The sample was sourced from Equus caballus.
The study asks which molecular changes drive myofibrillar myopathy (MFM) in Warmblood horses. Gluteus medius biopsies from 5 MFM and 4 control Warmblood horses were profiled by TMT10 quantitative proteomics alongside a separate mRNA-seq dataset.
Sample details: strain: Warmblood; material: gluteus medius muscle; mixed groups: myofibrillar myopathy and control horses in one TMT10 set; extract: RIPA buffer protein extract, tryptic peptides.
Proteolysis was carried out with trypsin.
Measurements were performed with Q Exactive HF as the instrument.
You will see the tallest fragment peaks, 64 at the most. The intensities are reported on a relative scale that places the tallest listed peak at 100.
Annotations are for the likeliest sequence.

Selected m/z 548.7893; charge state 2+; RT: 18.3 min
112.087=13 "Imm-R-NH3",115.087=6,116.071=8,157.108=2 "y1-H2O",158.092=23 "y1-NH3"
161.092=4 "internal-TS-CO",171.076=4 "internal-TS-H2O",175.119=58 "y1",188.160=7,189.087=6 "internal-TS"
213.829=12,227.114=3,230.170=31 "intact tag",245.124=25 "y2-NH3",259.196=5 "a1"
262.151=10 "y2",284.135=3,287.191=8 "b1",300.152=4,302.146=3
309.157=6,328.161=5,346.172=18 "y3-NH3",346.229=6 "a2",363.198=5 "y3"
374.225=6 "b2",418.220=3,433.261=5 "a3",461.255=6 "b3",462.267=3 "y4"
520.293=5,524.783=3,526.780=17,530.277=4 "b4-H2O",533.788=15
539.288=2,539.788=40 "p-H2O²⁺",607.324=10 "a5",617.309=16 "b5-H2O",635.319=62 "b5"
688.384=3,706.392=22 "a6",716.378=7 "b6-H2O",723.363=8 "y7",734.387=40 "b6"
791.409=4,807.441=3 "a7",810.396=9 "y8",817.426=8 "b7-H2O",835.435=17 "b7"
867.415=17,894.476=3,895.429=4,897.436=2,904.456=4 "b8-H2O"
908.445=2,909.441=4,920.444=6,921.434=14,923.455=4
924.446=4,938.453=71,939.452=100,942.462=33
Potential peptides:
1. (tmt)-GSSSSVTSR	firm, 99%
Chemical formula: C40[13C]4H78N13[15N]O18
Calculated mass: 1095.5723 Da
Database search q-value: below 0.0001
Species: Equus caballus
Precursor neutral mass: 1095.564 Da
Stretches of unproven order: none